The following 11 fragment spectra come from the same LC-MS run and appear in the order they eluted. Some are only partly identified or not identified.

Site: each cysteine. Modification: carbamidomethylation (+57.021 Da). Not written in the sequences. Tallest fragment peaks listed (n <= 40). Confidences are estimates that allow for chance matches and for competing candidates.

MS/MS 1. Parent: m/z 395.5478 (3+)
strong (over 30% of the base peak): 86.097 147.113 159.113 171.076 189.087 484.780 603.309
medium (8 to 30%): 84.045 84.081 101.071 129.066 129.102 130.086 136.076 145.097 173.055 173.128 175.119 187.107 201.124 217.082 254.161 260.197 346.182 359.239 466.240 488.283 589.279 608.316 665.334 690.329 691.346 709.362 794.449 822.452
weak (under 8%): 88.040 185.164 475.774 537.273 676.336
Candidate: TDPRPDAATIK (probable)
Modified residues: none; Error: +1.6 ppm; Species: Homo sapiens
Annotated peaks: imm. K-NH3 = 84.081 | imm. L/I = 86.097 | imm. D = 88.040 | y_1-H2O = 129.102 | y_1-NH3 = 130.086 | y_1 = 147.113 | a_2 = 189.087 | b_2 = 217.082 | y_2 = 260.197 | internal-DPRP = 466.240 | y_9-H2O++ = 475.774 | y_9++ = 484.780 | internal-PRPDAA = 608.316

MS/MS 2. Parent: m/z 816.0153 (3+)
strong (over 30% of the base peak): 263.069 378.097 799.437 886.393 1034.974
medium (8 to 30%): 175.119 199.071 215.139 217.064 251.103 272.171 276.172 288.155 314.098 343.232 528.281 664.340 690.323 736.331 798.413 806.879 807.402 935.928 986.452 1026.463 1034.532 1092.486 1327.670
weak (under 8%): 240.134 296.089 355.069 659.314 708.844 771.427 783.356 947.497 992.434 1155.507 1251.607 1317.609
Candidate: M[Oxidation]DDPTVNWSNERYEECKEK (probable)
Modified residues: oxidation on M1; Error: +1.1 ppm; Species: Homo sapiens
Annotated peaks: b_2-CH4SO = 199.071 | b_2 = 263.069 | b_3-CH4SO = 314.098 | b_3 = 378.097 | y_16+++ = 690.323 | y_11++ = 736.331 | y_13++ = 886.393 | y_14++ = 935.928 | y_15++ = 986.452 | y_16-NH3++ = 1026.463 | y_16++ = 1034.974 | y_17++ = 1092.486

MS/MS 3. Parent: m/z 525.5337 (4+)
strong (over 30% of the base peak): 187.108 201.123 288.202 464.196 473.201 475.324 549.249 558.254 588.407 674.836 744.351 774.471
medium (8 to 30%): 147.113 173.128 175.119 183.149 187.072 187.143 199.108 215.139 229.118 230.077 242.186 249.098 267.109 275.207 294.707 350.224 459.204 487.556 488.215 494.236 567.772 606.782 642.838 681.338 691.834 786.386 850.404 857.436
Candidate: EHHEHFQIGPLGEISLKK (secure)
Modified residues: none; Error: +4.6 ppm; Species: Homo sapiens
Annotated peaks: y_1 = 147.113 | internal-IS-CO = 173.128 | internal-GE = 187.072 | internal-IS = 201.123 | internal-LK = 242.186 | b_2-H2O = 249.098 | b_2 = 267.109 | y_2 = 275.207 | y_5++ = 294.707 | y_6-H2O++ = 350.224 | b_7-H2O++ = 464.196 | b_7++ = 473.201 | y_4 = 475.324 | b_9-H2O++ = 549.249 | b_9++ = 558.254 | y_5 = 588.407 | b_10++ = 606.782 | b_12++ = 691.834 | y_7 = 774.471

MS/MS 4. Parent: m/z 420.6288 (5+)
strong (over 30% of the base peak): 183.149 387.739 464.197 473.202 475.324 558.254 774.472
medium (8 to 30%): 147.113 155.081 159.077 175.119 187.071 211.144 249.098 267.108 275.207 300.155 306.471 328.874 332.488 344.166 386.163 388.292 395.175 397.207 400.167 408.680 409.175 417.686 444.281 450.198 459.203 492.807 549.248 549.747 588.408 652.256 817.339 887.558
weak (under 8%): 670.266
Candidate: EHHEHFQIGPLGEISLKK (secure)
Modified residues: none; Error: +5.5 ppm; Species: Homo sapiens
Annotated peaks: y_1 = 147.113 | internal-GP = 155.081 | internal-GE-CO = 159.077 | internal-PL-CO = 183.149 | internal-GE = 187.071 | internal-PL = 211.144 | b_2-H2O = 249.098 | b_2 = 267.108 | y_2 = 275.207 | internal-LGE = 300.155 | y_9+++ = 328.874 | y_7++ = 387.739 | y_3 = 388.292 | internal-PLGE = 397.207 | b_6-H2O++ = 400.167 | b_6++ = 409.175 | y_8++ = 444.281 | b_7-H2O++ = 464.197 | b_7++ = 473.202 | y_4 = 475.324 | y_9++ = 492.807 | b_9-H2O++ = 549.248 | b_9-H2O++ M+1 = 549.747 | b_9++ = 558.254 | y_5 = 588.408 | b_5-H2O = 652.256 | b_5 = 670.266 | y_7 = 774.472 | b_6 = 817.339 | y_8 = 887.558

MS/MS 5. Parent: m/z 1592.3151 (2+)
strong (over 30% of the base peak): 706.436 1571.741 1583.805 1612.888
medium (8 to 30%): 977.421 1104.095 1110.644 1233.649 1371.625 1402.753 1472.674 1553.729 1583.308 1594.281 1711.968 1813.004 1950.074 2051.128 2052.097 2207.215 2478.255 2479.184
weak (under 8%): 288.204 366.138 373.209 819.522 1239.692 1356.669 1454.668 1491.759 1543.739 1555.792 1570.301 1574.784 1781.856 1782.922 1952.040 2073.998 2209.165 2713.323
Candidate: TTGIVMDSGDGVTHTVPIYEGYALPHAILR (secure)
Modified residues: none; Error: +2.7 ppm
Annotated peaks: y_2 = 288.204 | b_4 = 373.209 | y_6 = 706.436 | y_7 = 819.522 | b_10 = 977.421 | y_20++ = 1104.095 | y_10 = 1110.644 | y_23++ = 1233.649 | y_11 = 1239.692 | b_26++ = 1356.669 | b_14 = 1371.625 | y_12 = 1402.753 | b_15-H2O = 1454.668 | b_15 = 1472.674 | a_16 = 1543.739 | b_16-H2O = 1553.729 | b_16 = 1571.741 | precursor-H2O++ = 1583.308 | precursor-NH3++ = 1583.805 | y_14 = 1612.888 | y_15 = 1711.968 | y_16 = 1813.004 | y_17 = 1950.074 | y_18 = 2051.128 | b_20 = 2073.998 | y_20 = 2207.215

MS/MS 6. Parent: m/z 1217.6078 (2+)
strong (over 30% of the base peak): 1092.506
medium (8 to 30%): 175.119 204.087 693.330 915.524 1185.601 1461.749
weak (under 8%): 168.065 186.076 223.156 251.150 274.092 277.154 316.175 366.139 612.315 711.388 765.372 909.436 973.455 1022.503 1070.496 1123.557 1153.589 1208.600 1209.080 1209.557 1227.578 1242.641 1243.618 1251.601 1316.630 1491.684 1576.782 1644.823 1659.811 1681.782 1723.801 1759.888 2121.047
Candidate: HLM[Oxidation]TLVM[Oxidation]DPLQTASVQWFER (secure)
Modified residues: oxidation on M3 and oxidation on M7; Error: +7.8 ppm; Species: Homo sapiens
Annotated peaks: y_1 = 175.119 | a_2 = 223.156 | b_2 = 251.150 | b_5 = 612.315 | b_6 = 711.388 | y_5 = 765.372 | b_8 = 973.455 | y_8 = 1022.503 | b_9 = 1070.496 | y_18++ = 1092.506 | y_9 = 1123.557 | precursor-CH4SO++ = 1185.601 | precursor-H2O++ = 1208.600 | precursor-NH3++ = 1209.080 | y_10 = 1251.601 | y_12 = 1461.749 | y_13 = 1576.782 | y_14-CH4SO = 1659.811 | y_14 = 1723.801

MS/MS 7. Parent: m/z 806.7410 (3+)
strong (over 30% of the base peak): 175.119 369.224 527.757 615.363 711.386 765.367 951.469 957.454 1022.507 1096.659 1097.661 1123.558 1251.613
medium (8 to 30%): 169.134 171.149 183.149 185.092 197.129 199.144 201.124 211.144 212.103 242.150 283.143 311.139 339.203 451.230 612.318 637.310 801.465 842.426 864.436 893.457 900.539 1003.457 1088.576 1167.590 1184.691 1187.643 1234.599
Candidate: HLM[Oxidation]TLVMDPLQTASVQWFER (secure)
Modified residues: oxidation on M3; Error: +5.8 ppm; Species: Homo sapiens
Annotated peaks: y_1 = 175.119 | internal-PL-CO = 183.149 | internal-PL = 211.144 | internal-LQ = 242.150 | internal-PLQ = 339.203 | y_3 = 451.230 | b_9++ = 527.757 | b_5 = 612.318 | y_4 = 637.310 | b_6 = 711.386 | y_5 = 765.367 | b_7 = 842.426 | y_6 = 864.436 | b_8-CH4SO = 893.457 | y_7 = 951.469 | b_8 = 957.454 | y_8 = 1022.507 | y_9 = 1123.558 | b_10 = 1167.590 | y_10 = 1251.613

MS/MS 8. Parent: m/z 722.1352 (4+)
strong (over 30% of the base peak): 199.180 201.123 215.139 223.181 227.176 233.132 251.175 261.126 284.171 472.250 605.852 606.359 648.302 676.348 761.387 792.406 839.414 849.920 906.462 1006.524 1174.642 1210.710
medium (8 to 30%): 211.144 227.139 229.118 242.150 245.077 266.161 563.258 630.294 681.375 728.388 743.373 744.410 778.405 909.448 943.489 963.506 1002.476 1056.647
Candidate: M[Oxidation]ITSAAGIISLLDEDEPQLKEFALHK (probable)
Modified residues: oxidation on M1; Error: +7.8 ppm; Species: Homo sapiens
Annotated peaks: internal-II-CO = 199.180 | internal-IS = 201.123 | internal-IT = 215.139 | internal-II = 227.176 | internal-LD = 229.118 | a_2 = 233.132 | internal-QL = 242.150 | internal-DE = 245.077 | b_2 = 261.126 | y_2-H2O = 266.161 | y_2 = 284.171 | y_10++ = 605.852 | b_7-H2O = 630.294 | b_7 = 648.302 | b_8-H2O = 743.373 | y_6 = 744.410 | b_8 = 761.387 | y_13++ = 792.406 | y_14++ = 849.920 | y_15++ = 906.462 | b_10-H2O = 943.489 | y_17++ = 1006.524

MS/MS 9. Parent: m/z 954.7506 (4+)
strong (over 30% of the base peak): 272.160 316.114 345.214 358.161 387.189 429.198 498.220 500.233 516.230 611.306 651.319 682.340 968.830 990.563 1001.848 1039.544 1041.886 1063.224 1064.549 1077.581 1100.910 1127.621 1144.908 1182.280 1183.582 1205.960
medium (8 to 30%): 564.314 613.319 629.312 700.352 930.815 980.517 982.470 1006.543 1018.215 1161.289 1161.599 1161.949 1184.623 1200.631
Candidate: SLADELALVDVLEDKLKGEM[Oxidation]M[Oxidation]DLQHGSLFLQTPK (probable)
Modified residues: oxidation on M20 and oxidation on M21; Error: +9.4 ppm; Species: Homo sapiens
Annotated peaks: b_3 = 272.160 | internal-ADE = 316.114 | y_3 = 345.214 | internal-DEL = 358.161 | b_4 = 387.189 | internal-LADE = 429.198 | b_5-H2O = 498.220 | b_5 = 516.230 | y_10++ = 564.314 | b_6-H2O = 611.306 | b_6 = 629.312 | b_7-H2O = 682.340 | b_7 = 700.352 | y_25+++ = 968.830 | y_17++ = 982.470 | y_9 = 990.563 | y_26+++ = 1001.848 | y_27+++ = 1039.544 | y_28+++ = 1063.224 | y_29+++ = 1100.910 | y_10 = 1127.621 | y_31+++ = 1182.280 | y_32+++ = 1205.960

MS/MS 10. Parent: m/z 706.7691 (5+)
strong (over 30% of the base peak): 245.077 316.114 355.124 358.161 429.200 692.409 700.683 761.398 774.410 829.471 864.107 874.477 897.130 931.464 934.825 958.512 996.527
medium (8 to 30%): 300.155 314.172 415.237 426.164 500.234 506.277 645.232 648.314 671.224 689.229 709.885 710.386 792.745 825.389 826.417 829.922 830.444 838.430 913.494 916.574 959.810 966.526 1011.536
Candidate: DLADELALVDVIEDKLKGEMM[Oxidation]DLQHGSLFLR (uncertain); alternatively DLADELALVDVIEDKLKGEM[Oxidation]MDLQHGSLFLR (uncertain)
The site of the modification is ambiguous.
Species: Homo sapiens
Annotated peaks, taking the likeliest candidate: b_3 = 300.155 | internal-ELA = 314.172 | internal-ADE = 316.114 | internal-DEL = 358.161 | y_7++ = 415.237 | internal-LADE = 429.200 | y_6 = 692.409 | y_20+++ = 792.745 | y_14++ = 825.389 | y_7 = 829.471 | y_22+++ = 864.107 | y_23+++ = 897.130 | y_24+++ = 934.825 | y_25+++ = 958.512

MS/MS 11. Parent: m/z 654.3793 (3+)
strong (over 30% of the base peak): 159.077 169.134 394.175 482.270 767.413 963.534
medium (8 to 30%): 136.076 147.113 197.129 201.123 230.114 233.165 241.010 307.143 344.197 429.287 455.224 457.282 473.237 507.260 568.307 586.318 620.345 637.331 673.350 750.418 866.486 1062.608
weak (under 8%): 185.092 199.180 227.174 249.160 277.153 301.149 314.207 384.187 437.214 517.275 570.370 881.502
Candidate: SAAATALSLLVPVFIISCK (secure)
Modified residues: only the fixed ones; Error: +4.8 ppm; Species: Homo sapiens
Annotated peaks: y_1 = 147.113 | b_2 = 159.077 | internal-VP-CO = 169.134 | internal-VP = 197.129 | internal-LL-CO = 199.180 | internal-LS = 201.123 | internal-LL = 227.174 | b_3 = 230.114 | b_4 = 301.149 | y_2 = 307.143 | internal-LSL = 314.207 | internal-PVF = 344.197 | b_5-H2O = 384.187 | y_3 = 394.175 | b_6-H2O = 455.224 | internal-PVFI = 457.282 | b_6 = 473.237 | y_8++ = 482.270 | y_4 = 507.260 | b_7-H2O = 568.307 | b_7 = 586.318 | y_5 = 620.345 | b_8 = 673.350 | y_6 = 767.413 | y_7 = 866.486 | b_10-H2O = 881.502 | y_8 = 963.534 | y_9 = 1062.608

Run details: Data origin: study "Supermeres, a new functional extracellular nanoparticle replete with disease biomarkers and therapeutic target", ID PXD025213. Organism: Homo sapiens. Digestion was done with trypsin. Instrument: Q Exactive Plus (fragmentation by HCD).